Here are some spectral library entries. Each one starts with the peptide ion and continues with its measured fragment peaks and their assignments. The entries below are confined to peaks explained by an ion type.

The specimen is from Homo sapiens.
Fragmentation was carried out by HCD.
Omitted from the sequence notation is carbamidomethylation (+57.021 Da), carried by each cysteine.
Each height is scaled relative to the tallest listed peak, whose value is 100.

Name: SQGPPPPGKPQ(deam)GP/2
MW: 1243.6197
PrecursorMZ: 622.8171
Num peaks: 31
101.071 7 Q immonium
116.071 3 y1
155.082 62 y2-H2O
167.118 6 int PP-CO
173.093 18 y2
195.113 14 int PP
199.072 4 b2-NH3
216.098 26 b2
227.103 13 int PQ(deam)
252.135 17 int GPP
256.093 7 b3-NH3
273.120 17 b3
283.177 21 int PGK
302.135 40 y3
341.182 15 y7^2+
349.188 8 int GPPP
353.146 3 b4-NH3
380.230 57 int PPGK
389.709 24 y8^2+
438.236 41 y9^2+
467.225 3 b5
477.283 25 int PPPGK
486.762 38 y10^2+
574.335 15 int PPPPGK
584.304 17 y6
606.324 5 int PPGKPQ(deam)
681.357 70 y7
778.410 93 y8
875.463 100 y9
972.516 9 y10
1029.537 29 y11
Probability correct: 99%

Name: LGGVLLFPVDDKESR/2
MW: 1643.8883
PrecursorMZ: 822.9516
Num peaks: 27
120.081 9 F immonium
171.113 2 b2
175.119 2 y1
199.182 4 int LL-CO
214.119 9 int GGV
227.176 4 int LL
228.134 3 b3
245.129 2 int FP
262.152 9 y2
299.209 18 a4
327.204 23 b4
358.215 4 int LFP
391.198 2 y3
412.291 15 a5
440.287 33 b5
519.289 13 y4
525.375 11 a6
553.370 16 b6
634.314 8 y5
659.860 2 y11^2+
672.446 12 a7
682.432 4 b7-H2O
700.441 13 b7
945.466 100 y8
1092.532 46 y9
1205.616 18 y10
1318.703 9 y11
Probability correct: 99%

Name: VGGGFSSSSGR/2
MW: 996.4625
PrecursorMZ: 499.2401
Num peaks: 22
112.087 4 R-NH3 immonium
120.081 30 F immonium
129.102 20 a2
157.097 17 b2
158.093 5 y1-NH3
172.072 3 int GGG
175.119 22 y1
186.124 4 a3
214.119 6 b3
271.141 4 b4
319.142 7 int GGGF
319.173 3 y3
406.205 11 y4
440.701 3 y10-H2O^2+
493.237 27 y5
562.259 5 y6-H2O
580.269 79 y6
727.337 18 y7
784.360 16 y8
841.380 38 y9
880.389 4 y10-H2O
898.402 100 y10
Probability correct: 99%

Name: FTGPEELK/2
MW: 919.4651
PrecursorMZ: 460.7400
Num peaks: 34
120.082 100 F immonium
127.087 5 int GP-CO
129.103 13 y1-H2O
130.087 8 y1-NH3
147.114 11 y1
155.082 6 int GP
199.109 3 int PE-CO
221.130 58 a2
227.103 15 int PE
231.114 10 b2-H2O
241.083 3 int EE-H2O
242.187 4 y2-H2O
249.125 14 b2
256.131 2 int TGP
259.094 5 int EE
260.198 24 y2
266.115 3 int GPE-H2O
284.126 12 int GPE
288.136 5 b3-H2O
308.172 5 y5^2+
338.137 2 int PEE-H2O
356.147 21 int PEE
371.231 17 y3-H2O
385.173 3 int TGPE
389.242 9 y3
413.168 14 int GPEE
469.235 5 int PEEL
500.273 5 y4-H2O
518.284 5 y4
615.339 18 y5
654.351 5 y6-H2O
672.360 100 y6
755.398 3 y7-H2O
773.408 34 y7
Probability correct: 99%